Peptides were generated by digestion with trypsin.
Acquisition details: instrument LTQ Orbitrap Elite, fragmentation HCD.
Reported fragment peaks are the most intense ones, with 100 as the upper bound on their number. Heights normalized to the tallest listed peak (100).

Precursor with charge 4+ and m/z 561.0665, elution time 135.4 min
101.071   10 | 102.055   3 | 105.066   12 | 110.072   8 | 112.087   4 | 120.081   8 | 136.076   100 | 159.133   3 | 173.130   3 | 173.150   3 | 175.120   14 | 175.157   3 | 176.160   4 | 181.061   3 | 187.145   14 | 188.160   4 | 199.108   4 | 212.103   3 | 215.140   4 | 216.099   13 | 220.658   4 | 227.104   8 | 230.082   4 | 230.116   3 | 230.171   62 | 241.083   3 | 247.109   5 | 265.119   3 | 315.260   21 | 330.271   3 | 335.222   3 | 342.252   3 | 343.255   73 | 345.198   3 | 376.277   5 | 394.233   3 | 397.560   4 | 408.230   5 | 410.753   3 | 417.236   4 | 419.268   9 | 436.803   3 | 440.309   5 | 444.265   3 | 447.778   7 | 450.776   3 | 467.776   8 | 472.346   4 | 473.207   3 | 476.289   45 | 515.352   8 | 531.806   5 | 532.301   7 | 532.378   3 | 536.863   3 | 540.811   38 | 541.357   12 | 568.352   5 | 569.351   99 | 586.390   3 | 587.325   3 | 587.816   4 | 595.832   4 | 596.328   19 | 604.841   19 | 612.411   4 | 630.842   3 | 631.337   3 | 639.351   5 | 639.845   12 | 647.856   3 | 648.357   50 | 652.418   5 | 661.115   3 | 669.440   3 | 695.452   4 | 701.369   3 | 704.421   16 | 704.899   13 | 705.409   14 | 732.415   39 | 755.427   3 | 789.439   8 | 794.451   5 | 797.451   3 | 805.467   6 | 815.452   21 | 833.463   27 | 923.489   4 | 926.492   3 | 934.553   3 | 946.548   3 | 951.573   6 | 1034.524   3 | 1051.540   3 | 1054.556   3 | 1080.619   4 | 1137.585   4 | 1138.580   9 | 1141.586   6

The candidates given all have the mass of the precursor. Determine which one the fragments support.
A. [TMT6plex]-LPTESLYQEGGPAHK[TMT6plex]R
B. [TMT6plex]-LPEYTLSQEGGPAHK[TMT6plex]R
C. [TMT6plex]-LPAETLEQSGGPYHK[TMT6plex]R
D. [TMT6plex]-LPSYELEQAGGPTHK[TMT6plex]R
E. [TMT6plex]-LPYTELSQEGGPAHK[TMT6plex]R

B. b and y ions that find a matching peak: 14 for A, 20 for B, 6 for C, 7 for D and 18 for E.

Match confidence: 99%
Ion assignments: 101.071 immonium Q, 102.055 immonium E, 110.072 immonium H, 112.087 immonium R-NH3, 136.076 immonium Y, 175.120 y1, 187.145 int. TL-CO, 199.108 int. PE-CO, 212.103 int. GGP, 215.140 int. TL, 216.099 int. SQ, 227.104 int. PE, 230.171 whole tag, 247.109 int. YT-H2O, 265.119 int. YT, 315.260 a1, 335.222 y3++, 343.255 b1, 410.753 y5-NH3++, 419.268 y5++, 440.309 b2, 447.778 y6++, 467.776 y7-NH3++, 476.289 y7++, 515.352 y2-NH3, 531.806 y8-H2O++, 532.301 y8-NH3++, 532.378 y2, 540.811 y8++, 541.357 a3, 569.351 b3, 595.832 y9-H2O++, 596.328 y9-NH3++, 604.841 y9++, 639.351 y10-H2O++, 639.845 y10-NH3++, 648.357 y10++, 669.440 y3, 704.421 a4, 704.899 y11++, 732.415 b4, 755.427 y12++, 805.467 a5, 815.452 b5-H2O, 833.463 b5, 934.553 y7-NH3, 946.548 b6, 951.573 y7, 1080.619 y8